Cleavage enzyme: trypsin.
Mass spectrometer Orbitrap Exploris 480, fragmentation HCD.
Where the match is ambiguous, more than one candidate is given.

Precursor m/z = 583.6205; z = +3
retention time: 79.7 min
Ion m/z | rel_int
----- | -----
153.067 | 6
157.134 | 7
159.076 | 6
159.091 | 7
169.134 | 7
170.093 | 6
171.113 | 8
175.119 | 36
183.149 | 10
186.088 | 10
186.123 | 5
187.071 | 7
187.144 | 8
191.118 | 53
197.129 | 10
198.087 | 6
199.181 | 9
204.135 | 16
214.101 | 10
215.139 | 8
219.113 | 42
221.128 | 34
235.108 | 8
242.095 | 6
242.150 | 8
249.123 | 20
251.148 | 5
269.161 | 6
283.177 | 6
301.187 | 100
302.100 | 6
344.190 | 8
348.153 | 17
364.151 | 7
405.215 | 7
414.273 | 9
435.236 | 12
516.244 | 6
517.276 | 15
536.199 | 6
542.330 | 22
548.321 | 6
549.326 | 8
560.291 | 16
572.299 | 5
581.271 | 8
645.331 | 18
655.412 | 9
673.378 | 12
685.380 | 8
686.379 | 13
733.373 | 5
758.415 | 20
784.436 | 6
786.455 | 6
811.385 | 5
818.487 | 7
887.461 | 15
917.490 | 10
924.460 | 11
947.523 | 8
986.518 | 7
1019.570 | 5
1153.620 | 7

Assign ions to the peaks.
175.119 y1+, 517.276 y4+, 645.331 y5+, 758.415 y6+, 887.461 y7+, 986.518 y8+, 235.108 b2+, 536.199 b5+

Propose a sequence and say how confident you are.
- FSDGEVQVEIQENVR | confident, 99%
Looks chimeric with: FAEYLGALPGK [z=2] - 204.135 y2+, 219.113 b2+, 301.187 y3+, 348.153 b3+, 414.273 y4+, 542.330 y6+, 655.412 y7+, 947.523 y9+